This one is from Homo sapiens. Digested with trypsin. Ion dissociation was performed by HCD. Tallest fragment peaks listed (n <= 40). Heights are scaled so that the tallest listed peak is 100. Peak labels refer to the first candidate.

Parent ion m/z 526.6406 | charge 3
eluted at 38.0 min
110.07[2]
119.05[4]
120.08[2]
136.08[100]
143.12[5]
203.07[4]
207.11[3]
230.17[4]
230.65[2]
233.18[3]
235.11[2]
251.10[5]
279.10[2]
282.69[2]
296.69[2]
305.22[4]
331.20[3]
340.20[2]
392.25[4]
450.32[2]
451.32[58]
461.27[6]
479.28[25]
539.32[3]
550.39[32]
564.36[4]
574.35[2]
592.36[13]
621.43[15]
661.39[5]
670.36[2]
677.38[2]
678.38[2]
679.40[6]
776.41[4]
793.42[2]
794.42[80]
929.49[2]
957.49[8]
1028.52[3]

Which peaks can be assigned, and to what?
451.32 = y1 +K[+304.2071]; 550.39 = y2 +V; 621.43 = y3 +A; 392.25 = b1 +[+304.2071]-S; 479.28 = b2 +S; 592.36 = b3 +I; 679.40 = b4 +S; 794.42 = b5 +D; 957.49 = b6 +Y; 1028.52 = b7 +A; 461.27 = b2-H2O; 574.35 = b3-H2O; 661.39 = b4-H2O; 776.41 = b5-H2O; 564.36 = a3; 929.49 = a6; 203.07 = int. SD; 207.11 = int. YA-CO; 235.11 = int. YA; 251.10 = int. DY-CO; 279.10 = int. DY; 136.08 = immonium Y; 305.22 = whole tag

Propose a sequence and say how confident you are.
[+304.2071]-SSISDYAVK[+304.2071] 99%

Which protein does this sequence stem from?
Protein arginine N-methyltransferase 1 (PRMT1, Q99873), residues 120 to 128.